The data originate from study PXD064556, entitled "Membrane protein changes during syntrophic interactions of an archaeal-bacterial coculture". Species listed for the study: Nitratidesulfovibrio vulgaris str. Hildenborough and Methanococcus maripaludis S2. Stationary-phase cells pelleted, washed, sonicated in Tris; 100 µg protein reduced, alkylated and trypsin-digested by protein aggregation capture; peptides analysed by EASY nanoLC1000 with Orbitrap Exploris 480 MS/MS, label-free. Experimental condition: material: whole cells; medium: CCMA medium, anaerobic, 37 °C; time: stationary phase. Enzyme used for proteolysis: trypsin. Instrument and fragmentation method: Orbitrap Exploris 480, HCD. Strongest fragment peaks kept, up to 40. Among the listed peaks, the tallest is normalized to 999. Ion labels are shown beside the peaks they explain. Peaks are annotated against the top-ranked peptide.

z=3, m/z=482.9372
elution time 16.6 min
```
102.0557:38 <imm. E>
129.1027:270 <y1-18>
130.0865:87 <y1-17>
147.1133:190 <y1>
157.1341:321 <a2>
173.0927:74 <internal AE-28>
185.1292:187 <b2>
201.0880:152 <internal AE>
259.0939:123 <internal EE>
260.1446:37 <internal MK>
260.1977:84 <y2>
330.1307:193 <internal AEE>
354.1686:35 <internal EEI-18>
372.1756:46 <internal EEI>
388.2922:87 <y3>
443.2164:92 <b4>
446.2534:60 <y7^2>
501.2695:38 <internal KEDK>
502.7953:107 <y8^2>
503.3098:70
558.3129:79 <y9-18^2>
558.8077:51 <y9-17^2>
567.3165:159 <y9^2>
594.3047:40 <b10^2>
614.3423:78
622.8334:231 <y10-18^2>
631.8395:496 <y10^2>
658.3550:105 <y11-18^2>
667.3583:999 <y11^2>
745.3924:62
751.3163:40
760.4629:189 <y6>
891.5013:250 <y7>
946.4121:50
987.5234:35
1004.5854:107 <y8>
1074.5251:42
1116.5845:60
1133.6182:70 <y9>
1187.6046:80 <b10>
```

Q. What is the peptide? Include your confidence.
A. {"LAEEIMKEDKIK": "very high, 99%"}

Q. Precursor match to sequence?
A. The mass error is +6.8 ppm, as the calculated m/z is 482.9339.

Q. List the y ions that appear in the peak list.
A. y1, y2, y3, y6, y7, y8, y9, y10 and y11.

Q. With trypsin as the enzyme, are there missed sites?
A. 2 missed: after K7 and K10.